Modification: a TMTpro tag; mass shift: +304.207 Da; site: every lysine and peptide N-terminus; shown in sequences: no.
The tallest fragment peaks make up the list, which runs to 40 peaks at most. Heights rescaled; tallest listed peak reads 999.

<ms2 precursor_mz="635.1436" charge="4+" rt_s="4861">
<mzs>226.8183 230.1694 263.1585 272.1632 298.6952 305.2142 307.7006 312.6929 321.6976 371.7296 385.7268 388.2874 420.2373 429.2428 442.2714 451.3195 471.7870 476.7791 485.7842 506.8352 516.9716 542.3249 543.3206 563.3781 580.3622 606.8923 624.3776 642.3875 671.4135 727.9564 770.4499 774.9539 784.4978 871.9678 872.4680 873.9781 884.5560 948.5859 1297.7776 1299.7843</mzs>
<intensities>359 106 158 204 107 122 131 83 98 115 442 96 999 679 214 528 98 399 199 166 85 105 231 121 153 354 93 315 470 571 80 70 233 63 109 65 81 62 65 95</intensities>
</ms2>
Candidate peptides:
1) HTVQSLIIESLKEK, probability 99%
PTMs: only the fixed ones
Monoisotopic mass: 2536.5410 Da
Precursor error: +1.7 ppm
Explained intensity: 82%
Bonds covered: 13 of 13
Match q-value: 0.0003
Residues whose order the peaks leave open: none
Matched peaks: 420.2373 (b5-H2O 2+), 429.2428 (b5 2+), 727.9564 (y7 2+), 451.3195 (y1), 671.4135 (y6 2+), 385.7268 (b4 2+), 476.7791 (b6-H2O 2+), 606.8923 (y5 2+), 642.3875 (b3), 784.4978 (y8 2+), 543.3206 (b2), 442.2714 (b1), 272.1632 (b2 2+), 485.7842 (b6 2+), 506.8352 (y3 2+), 263.1585 (b2-H2O 2+), 580.3622 (y2), 305.2142 (tag ion), 563.3781 (y4 2+), 542.3249 (b7 2+), 321.6976 (b3 2+), 624.3776 (b3-H2O), 312.6929 (b3-H2O 2+), 884.5560 (y10 2+), 770.4499 (b4), 948.5859 (y11 2+)

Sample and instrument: Digestion was done with trypsin. Instrument = Orbitrap Fusion Lumos.